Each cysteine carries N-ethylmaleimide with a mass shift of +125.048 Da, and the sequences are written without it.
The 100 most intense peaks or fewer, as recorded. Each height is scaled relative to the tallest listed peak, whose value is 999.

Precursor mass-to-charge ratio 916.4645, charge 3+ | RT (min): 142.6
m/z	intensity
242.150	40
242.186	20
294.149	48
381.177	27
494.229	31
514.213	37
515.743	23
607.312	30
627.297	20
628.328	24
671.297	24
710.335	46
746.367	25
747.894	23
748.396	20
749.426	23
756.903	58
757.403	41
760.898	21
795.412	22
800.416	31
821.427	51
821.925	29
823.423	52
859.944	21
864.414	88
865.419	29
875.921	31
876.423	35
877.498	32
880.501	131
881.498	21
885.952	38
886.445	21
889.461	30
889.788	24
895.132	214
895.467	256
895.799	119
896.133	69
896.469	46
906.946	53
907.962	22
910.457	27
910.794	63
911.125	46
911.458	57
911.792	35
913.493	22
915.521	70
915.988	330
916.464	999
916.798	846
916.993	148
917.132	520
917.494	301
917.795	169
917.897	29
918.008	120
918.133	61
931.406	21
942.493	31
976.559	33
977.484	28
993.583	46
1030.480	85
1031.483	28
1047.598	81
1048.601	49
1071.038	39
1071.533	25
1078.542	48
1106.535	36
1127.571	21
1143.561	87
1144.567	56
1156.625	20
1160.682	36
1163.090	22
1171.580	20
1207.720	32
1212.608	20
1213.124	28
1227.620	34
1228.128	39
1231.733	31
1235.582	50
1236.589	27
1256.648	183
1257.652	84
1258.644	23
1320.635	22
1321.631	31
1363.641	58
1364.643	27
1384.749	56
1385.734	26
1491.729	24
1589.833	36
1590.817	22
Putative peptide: TSQEEREAVLLKQEELGAELAEM(ox)K [almost certain]
Formula: C115H195N31O44S
Intensity explained: 66%
Observed mass: 2746.372 Da
Order not shown by the fragments: T1-A8, G17-E19, M23-K24
Assignments: 294.149 (y2), 494.229 (y4), 607.312 (y5), 864.414 (y8), 977.484 (y9), 1106.535 (y10), 1235.582 (y11), 1363.641 (y12), 1491.729 (y13), 746.367 (y13++), 931.406 (b8), 1030.480 (b9), 515.743 (b9++), 1143.561 (b10), 1256.648 (b11), 1384.749 (b12), 756.903 (b13++), 821.427 (b14++), 885.952 (b15++), 942.493 (b16++), 1071.038 (b19++), 1127.571 (b20++), 1163.090 (b21++), 1227.620 (b22++), 800.416 (y8-CH4SO), 913.493 (y9-CH4SO), 1171.580 (y11-CH4SO), 747.894 (b13-H2O++), 895.132 (precursor-CH4SO+++), 910.457 (precursor-H2O+++), 910.794 (precursor-NH3+++), 916.464 (precursor+++), 242.150 (int(LGA)), 242.186 (int(LK)), 748.396 (b13-H2O++ 13C), 757.403 (b13++ 13C), 821.925 (b14++ 13C), 865.419 (y8 13C), 895.467 (precursor-CH4SO+++ 13C), 895.799 (precursor-CH4SO+++ 13C2), 896.133 (precursor-CH4SO+++ 13C3), 911.125 (precursor-NH3+++ 13C), 911.458 (precursor-NH3+++ 13C2), 911.792 (precursor-NH3+++ 13C3), 916.798 (precursor+++ 13C), 917.132 (precursor+++ 13C2), 1031.483 (b9 13C), 1071.533 (b19++ 13C), 1144.567 (b10 13C), 1228.128 (b22++ 13C), 1236.589 (y11 13C), 1257.652 (b11 13C), 1364.643 (y12 13C)

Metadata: Species: Drosophila melanogaster. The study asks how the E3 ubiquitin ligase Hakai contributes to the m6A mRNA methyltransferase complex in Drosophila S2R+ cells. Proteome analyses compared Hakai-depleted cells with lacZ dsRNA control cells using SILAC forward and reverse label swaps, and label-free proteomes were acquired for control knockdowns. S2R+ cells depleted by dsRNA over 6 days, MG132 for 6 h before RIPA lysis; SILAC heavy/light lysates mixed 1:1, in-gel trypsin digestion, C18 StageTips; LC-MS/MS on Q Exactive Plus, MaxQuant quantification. Sample conditions: strain: S2R+; material: cells; genotype: control knockdown (lacZ dsRNA). The protein sample was treated with trypsin for digestion. Mass spectrometer Q Exactive Plus, fragmentation HCD.